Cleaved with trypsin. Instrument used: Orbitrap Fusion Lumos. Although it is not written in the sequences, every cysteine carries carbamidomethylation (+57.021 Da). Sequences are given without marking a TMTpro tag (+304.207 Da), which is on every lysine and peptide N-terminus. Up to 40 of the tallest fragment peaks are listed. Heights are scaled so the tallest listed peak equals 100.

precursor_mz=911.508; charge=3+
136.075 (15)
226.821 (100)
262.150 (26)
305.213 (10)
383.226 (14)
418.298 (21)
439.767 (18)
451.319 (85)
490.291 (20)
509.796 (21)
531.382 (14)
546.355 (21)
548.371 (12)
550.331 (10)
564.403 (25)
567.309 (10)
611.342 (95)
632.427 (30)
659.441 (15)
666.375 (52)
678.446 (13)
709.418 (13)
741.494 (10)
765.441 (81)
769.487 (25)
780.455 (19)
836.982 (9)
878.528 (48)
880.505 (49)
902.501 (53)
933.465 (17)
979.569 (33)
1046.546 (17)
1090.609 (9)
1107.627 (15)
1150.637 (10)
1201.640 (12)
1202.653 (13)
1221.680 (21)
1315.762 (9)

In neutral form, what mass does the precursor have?
Mass (neutral) 2731.502 Da, computed as (m/z − 1.00728) × 3.

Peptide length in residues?
Residue count: 19.

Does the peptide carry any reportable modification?
No reportable modification.

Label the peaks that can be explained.
451.32 is y1 +K, 564.40 is y2 +I, 678.45 is y3 +N, 880.51 is y5 +DS, 490.29 is y6++ +V, 1107.63 is y7 +Q, 567.31 is b2 +DF, 666.38 is b3 +V, 765.44 is b4 +V, 878.53 is b5 +L, 979.57 is b6 +T, 1150.64 is b8 +GN, 1221.68 is b9 +A, 1090.61 is y7-NH3, 136.08 is immonium Y, 305.21 is cleaved tag

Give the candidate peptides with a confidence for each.
1. DFVVLTGNAYLQQVDSNIK - 0.99

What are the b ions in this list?
b2, b3, b4, b5, b6, b8 and b9.

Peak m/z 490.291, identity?
m/z: 490.291 | Ion: y6++ | Description: the last 6 residues (VDSNIK), charge 2+

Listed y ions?
y1, y2, y3, y5, y6 and y7.